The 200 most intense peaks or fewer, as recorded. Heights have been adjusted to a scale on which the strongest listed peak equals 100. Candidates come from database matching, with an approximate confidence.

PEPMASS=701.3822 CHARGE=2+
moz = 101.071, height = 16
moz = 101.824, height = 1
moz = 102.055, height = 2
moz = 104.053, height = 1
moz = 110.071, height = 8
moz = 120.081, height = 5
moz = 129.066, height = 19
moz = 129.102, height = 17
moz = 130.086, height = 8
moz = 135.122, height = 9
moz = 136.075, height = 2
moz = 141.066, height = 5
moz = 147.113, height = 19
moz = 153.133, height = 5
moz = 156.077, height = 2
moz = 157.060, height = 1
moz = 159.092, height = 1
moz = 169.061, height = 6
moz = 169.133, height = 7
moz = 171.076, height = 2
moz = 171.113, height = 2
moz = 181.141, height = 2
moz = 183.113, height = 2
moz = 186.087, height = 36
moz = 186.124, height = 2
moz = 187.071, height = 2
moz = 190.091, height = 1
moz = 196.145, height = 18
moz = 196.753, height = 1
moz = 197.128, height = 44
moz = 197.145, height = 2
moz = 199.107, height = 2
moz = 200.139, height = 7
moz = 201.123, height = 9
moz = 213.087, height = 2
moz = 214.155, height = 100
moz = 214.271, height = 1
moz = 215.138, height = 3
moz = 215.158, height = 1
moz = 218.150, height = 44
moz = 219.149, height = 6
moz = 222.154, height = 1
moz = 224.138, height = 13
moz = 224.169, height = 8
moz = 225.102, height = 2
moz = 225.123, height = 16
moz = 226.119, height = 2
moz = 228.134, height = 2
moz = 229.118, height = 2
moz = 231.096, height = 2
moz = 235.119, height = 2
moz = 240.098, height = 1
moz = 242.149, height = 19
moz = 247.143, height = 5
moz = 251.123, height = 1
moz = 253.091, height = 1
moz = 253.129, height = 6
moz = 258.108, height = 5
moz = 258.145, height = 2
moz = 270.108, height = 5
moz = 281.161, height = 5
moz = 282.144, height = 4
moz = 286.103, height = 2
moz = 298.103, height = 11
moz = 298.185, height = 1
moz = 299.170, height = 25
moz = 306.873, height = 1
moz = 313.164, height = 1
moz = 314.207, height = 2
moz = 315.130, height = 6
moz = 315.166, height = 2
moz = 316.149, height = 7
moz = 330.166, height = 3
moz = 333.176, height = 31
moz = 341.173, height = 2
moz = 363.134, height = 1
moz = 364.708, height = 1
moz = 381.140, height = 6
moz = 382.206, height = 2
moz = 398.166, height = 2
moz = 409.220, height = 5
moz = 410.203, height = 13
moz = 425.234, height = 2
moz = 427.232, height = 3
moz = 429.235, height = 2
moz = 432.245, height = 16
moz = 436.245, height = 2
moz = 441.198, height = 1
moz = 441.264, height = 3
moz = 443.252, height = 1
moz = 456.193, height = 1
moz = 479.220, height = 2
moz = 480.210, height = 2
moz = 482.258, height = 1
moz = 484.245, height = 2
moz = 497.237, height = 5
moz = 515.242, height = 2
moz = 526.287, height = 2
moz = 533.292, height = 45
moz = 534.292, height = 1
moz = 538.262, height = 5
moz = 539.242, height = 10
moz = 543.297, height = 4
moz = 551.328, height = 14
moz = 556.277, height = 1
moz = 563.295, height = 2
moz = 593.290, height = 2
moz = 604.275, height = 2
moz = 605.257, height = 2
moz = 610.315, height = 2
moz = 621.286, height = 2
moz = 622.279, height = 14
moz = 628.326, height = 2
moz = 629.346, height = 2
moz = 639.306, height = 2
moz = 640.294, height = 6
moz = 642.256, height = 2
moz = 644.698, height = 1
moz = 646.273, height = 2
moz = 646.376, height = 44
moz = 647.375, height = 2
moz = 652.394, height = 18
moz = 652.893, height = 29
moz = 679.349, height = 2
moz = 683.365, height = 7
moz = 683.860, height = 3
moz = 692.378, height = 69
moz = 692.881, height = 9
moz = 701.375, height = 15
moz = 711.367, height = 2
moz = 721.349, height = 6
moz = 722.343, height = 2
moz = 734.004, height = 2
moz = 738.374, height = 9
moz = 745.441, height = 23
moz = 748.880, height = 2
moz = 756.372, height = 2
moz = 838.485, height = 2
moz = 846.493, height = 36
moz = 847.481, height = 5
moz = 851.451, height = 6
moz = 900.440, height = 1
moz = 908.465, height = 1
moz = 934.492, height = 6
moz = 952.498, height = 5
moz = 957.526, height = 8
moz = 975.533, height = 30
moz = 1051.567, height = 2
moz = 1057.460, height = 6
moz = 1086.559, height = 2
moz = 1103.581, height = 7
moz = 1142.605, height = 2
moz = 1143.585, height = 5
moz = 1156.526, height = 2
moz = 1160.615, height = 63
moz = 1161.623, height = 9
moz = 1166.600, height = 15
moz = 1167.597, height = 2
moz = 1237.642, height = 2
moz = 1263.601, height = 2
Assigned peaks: 147.113 -> y1 +K; 218.150 -> y2 +A; 333.176 -> y3 +D; 432.245 -> y4 +V; 533.292 -> y5 +T; 646.376 -> y6 +I; 745.441 -> y7 +V; 846.493 -> y8 +T; 975.533 -> y9 +E; 1160.615 -> y11 +GQ; 242.149 -> b2 +QI; 299.170 -> b3 +G; 427.232 -> b4 +Q; 556.277 -> b5 +E; 129.102 -> y1-H2O; 130.086 -> y1-NH3; 200.139 -> y2-H2O; 201.123 -> y2-NH3; 315.166 -> y3-H2O; 316.149 -> y3-NH3; 629.346 -> y6-NH3; 364.708 -> y7-NH3(2+); 957.526 -> y9-H2O; 1086.559 -> y10-NH3; 543.297 -> y10-H2O(2+); 1142.605 -> y11-H2O; 1143.585 -> y11-NH3; 224.138 -> b2-H2O; 225.123 -> b2-NH3; 281.161 -> b3-H2O; 282.144 -> b3-NH3; 409.220 -> b4-H2O; 410.203 -> b4-NH3; 538.262 -> b5-H2O; 539.242 -> b5-NH3; 639.306 -> b6-H2O; 640.294 -> b6-NH3; 738.374 -> b7-H2O; 1051.567 -> b10-H2O; 1166.600 -> b11-H2O; 1237.642 -> b12-H2O; 101.071 -> a1; 214.155 -> a2; 692.378 -> precursor-H2O(2+); 171.113 -> int. IG; 186.087 -> int. GQ; 187.071 -> int. DA; 197.128 -> int. IT-H2O; 213.087 -> int. ET-H2O; 215.138 -> int. IT; 231.096 -> int. ET; 240.098 -> int. QE-H2O; 258.108 -> int. QE; 314.207 -> int. TVI; 315.130 -> int. GQE; 330.166 -> int. ETV; 429.235 -> int. ITVD; 443.252 -> int. ETVI; 102.055 -> imm(E); 215.158 -> a2 13C; 534.292 -> y5 13C; 647.375 -> y6 13C; 692.881 -> precursor-H2O(2+) 13C; 1161.623 -> y11 13C; 1167.597 -> b11-H2O 13C
Assignment: QIGQETVITVDAK (secure)
Modifications: none
Molecular formula: C60H104N16O22
Explained intensity: 70%
Backbone bonds with an ion: 11 of 12
Protein: Filamin-C (FLNC, Q14315)
Precursor neutral mass: 1400.750 Da

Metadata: The sample was obtained from Homo sapiens. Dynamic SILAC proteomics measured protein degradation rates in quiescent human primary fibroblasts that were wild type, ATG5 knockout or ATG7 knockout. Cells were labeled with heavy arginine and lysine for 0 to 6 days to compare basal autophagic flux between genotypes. Sample details: strain: HCA2-hTert; material: primary fibroblasts; genotype: ATG7 knockout; treatment: heavy SILAC labeling (13C6 Arg, 13C6 Lys); time: 6 days of labeling; medium: SILAC MEM with 15% dialyzed FBS; setting: confluent quiescent culture. Ions fragmented via HCD.